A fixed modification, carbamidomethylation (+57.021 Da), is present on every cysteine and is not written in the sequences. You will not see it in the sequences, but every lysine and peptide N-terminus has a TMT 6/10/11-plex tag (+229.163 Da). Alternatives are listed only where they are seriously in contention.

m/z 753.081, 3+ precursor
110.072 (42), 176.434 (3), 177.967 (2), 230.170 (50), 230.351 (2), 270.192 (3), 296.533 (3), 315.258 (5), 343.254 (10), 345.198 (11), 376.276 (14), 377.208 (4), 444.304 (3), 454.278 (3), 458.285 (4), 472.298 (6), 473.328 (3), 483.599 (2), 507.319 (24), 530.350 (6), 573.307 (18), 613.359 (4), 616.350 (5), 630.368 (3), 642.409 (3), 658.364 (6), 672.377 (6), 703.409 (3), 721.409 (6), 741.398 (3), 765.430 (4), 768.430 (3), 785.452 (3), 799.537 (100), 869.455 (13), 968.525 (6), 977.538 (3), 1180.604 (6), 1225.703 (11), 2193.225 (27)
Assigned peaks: 376.276 -> y1 +K, 473.328 -> y2 +P, 530.350 -> y3 +G, 799.537 -> y5 +IR, 507.319 -> y7^2+ +VD, 1225.703 -> y9 +PD, 613.359 -> y9^2+, 343.254 -> b1 +I, 472.298 -> b2 +E, 658.364 -> b4 +GE, 741.398 -> b5-64, 869.455 -> b6-64, 968.525 -> b7-64, 1180.604 -> b9-64, 315.258 -> a1, 444.304 -> a2, 630.368 -> a4, 270.192 -> internal IR, 230.170 -> intact tag
Call: IEGEM(ox)QVPDVDIRGPK - 99%
Calculated mass: 2256.2190 Da
Intensity explained: 64%
Cleavages seen: 9 of 15
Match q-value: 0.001
Neutral mass: 2256.221 Da
Residues the ladder does not order: G3-E4, M5-V7, P8-D9, V10-D11, I12-R13

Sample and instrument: Derived from Homo sapiens. Conditions of this sample: material: secretome (cell culture supernatant). Cleaved with trypsin. The measurements were made on Q Exactive.